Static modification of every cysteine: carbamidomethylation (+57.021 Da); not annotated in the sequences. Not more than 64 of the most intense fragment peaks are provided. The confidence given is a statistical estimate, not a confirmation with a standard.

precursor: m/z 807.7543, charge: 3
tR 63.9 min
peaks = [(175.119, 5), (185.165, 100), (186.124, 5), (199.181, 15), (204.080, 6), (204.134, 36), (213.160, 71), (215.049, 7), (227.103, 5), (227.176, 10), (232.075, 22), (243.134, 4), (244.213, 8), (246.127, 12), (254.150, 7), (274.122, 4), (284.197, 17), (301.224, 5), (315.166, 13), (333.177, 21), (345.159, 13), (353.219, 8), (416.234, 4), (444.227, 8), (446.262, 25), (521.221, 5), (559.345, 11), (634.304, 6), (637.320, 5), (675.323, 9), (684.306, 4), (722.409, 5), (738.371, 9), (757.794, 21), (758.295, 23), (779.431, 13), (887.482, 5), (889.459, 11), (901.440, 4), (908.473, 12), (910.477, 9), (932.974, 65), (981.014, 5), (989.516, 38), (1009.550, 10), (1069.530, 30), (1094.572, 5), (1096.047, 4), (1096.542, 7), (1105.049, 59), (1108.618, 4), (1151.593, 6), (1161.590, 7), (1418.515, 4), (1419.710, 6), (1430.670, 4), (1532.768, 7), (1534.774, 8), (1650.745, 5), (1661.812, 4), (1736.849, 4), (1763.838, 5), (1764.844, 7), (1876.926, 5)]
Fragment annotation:
- 185.165: a2
- 213.160: b2
- 932.974: y18(2+)
- 1105.049: y21(2+)
- 989.516: y19(2+)
- 204.134: y2
- 1069.530: y20(2+)
- 446.262: y4
- 232.075: AC internal
- 333.177: y3
- 284.197: b3
- 199.181: IL-CO internal
- 779.431: y7
- 345.159: LAC internal
- 315.166: y3-H2O
- 908.473: y8
- 246.127: CI-CO internal
- 889.459: y17(2+)
- 559.345: y5
- 227.176: IL internal
- 444.227: b4
- 1534.774: y15
- 1161.590: y22(2+)
- 1096.542: y21-NH3(2+)
- 204.080: AC-CO internal
- 1151.593: y11
- 1419.710: y14-H2O
- 887.482: b8
- 722.409: y6
- 1094.572: y10
- 186.124: y2-H2O
- 243.134: LE internal
- 1096.047: y21-H2O(2+)
- 416.234: a4
- 274.122: CI internal
Top candidate: VLACISSRPGQTGSVEGYILEGK
ID confidence: secure
Calculated mass: 2420.2370 Da
Mass error: +1.7 ppm
Intensity explained: 77%
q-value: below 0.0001
Measured neutral mass: 2420.241 Da
Order not shown by the fragments: S7-R8, P9-T12, S14-V15, G22-K23

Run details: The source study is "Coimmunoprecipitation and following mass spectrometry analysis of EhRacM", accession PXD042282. The sample derives from Entamoeba histolytica HM-1:IMSS. The sample: strain: HM-1:IMSS; material: trophozoites; genotype: HA-EhRacM overexpression; treatment: DSP crosslinking; medium: BIS medium; extract: anti-HA co-immunoprecipitation eluate. Protease used: trypsin. Instrument for these spectra: Orbitrap Fusion Lumos.